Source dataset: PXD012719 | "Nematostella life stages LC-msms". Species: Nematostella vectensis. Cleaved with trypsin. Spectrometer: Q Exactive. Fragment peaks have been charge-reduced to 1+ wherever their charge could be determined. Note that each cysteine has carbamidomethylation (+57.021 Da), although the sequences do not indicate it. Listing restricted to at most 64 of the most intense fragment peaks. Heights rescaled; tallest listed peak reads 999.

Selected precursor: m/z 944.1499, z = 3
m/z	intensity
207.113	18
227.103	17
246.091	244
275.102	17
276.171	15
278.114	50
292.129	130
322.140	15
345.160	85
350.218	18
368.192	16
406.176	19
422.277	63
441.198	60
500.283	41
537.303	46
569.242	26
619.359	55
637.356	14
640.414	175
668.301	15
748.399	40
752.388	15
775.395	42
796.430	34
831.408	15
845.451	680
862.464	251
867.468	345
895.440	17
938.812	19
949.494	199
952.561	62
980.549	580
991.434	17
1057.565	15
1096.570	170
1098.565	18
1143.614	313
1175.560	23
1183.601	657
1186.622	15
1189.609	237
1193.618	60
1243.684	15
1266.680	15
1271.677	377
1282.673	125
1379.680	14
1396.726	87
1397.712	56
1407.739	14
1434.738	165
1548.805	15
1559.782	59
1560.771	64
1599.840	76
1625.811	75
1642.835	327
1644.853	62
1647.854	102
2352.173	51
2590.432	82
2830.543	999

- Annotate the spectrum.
  422.277 = y3 +FKK, 537.303 = y4 +D, 862.464 = y7 +PEV, 949.494 = y8 +S, 1096.570 = y9 +F, 1183.601 = y10 +S, 1282.673 = y11 +V, 1396.726 = y12 +N, 1559.782 = y13 +Y, 500.283 = b4, 796.430 = b7 +PQA, 867.468 = b8 +A, 980.549 = b9 +I, 1143.614 = b10 +Y, 1271.677 = b11 +Q, 1434.738 = b12 +Y, 1548.805 = b13 +N, 1647.854 = b14 +V, 748.399 = y6-NH3, 845.451 = y7-NH3, 1379.680 = y12-NH3, 952.561 = a9, 1243.684 = a11, 227.103 = PE internal, 276.171 = FK internal, 278.114 = YN internal, 292.129 = YQ internal, 322.140 = SFS internal, 368.192 = PQAA internal, 441.198 = PEVD internal

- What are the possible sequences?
  1. LETRPQAAIYQYNVSFSPEVDFKK (99%)

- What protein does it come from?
  Piwi1 (A0A286RTH9), residues 121 to 144; number of other genes with the same peptide: 1.

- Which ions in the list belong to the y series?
  y3, y4, y7, y8, y9, y10, y11, y12 and y13.